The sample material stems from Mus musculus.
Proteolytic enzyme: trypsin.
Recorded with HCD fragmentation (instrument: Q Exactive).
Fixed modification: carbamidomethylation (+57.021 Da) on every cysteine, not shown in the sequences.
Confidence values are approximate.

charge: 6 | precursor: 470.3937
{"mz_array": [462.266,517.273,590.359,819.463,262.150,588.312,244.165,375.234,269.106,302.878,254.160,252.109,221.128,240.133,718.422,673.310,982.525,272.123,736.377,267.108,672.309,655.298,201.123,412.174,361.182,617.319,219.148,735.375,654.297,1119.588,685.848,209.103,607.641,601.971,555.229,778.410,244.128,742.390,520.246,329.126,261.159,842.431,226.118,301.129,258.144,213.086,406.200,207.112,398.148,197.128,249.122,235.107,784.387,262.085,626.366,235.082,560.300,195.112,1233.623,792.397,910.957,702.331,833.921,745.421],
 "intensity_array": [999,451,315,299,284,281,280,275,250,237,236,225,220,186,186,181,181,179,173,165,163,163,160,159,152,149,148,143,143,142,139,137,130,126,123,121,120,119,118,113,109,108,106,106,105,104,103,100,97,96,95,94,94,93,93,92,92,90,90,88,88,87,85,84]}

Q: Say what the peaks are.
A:
m/z 262.150: y2
m/z 375.234: y3
m/z 462.266: y4
m/z 590.359: y5
m/z 718.422: y6
m/z 819.463: y7
m/z 982.525: y8
m/z 1119.588: y9
m/z 560.300: y9(2+)
m/z 1233.623: y10
m/z 617.319: y10(2+)
m/z 685.848: y11(2+)
m/z 742.390: y12(2+)
m/z 842.431: y14(2+)
m/z 910.957: y15(2+)
m/z 607.641: y15(3+)
m/z 272.123: b3
m/z 520.246: b5
m/z 833.921: y14-NH3(2+)
m/z 244.128: a3
m/z 398.148: internal MHE

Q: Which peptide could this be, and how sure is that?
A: GDVFTCSVMHEALHNHYTQKSISR
ID confidence: 99%
Other contenders: n/a

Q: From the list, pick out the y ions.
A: y2, y3, y4, y5, y6, y7, y8, y9, y10, y11, y12, y14 and y15.